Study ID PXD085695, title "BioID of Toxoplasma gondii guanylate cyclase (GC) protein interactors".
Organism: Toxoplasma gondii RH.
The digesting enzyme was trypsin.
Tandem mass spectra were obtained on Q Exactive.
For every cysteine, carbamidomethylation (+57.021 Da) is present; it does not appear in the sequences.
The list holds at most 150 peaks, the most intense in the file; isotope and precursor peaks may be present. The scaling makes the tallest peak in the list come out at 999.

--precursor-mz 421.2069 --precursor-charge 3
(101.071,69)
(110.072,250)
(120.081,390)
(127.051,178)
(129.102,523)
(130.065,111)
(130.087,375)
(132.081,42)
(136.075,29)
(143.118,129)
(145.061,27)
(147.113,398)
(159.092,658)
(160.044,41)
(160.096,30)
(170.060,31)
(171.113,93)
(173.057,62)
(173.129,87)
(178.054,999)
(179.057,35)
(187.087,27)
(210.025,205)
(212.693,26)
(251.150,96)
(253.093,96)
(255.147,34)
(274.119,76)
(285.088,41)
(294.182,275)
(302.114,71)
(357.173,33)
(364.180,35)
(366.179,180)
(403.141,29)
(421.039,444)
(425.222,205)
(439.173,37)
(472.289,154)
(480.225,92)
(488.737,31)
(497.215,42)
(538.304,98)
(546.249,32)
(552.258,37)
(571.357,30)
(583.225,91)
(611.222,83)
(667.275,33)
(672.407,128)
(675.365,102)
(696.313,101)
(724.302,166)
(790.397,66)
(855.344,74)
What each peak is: 147.113 is y1, 294.182 is y2, 425.222 is y3, 538.304 is y4, 675.365 is y5, 790.397 is y6, 488.737 is y7²⁺, 546.249 is y8²⁺, 171.113 is b2, 724.302 is b6, 129.102 is y1-H2O, 130.087 is y1-NH3, 480.225 is y7-NH3²⁺, 143.118 is a2, 696.313 is a6, 145.061 is internal-GD-CO, 173.057 is internal-GD, 251.150 is internal-HL, 253.093 is internal-DH, 274.119 is internal-DW-CO, 302.114 is internal-DW, 366.179 is internal-DHL, 439.173 is internal-WDH, 497.215 is internal-DHLM, 552.258 is internal-WDHL, 110.072 is imm. H, 120.081 is imm. F, 159.092 is imm. W, 160.096 is imm. W+i
Top hit: IGDWDHLMFK
Probability correct: 99%
Not ruled out: -
Chemical formula: C59H84N14O15S | Monoisotopic mass: 1260.5961 Da | Precursor mass error: +2.2 ppm | Intensity explained: 61% | Cleavages seen: 8 of 9 | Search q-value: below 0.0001 | Organism: Toxoplasma gondii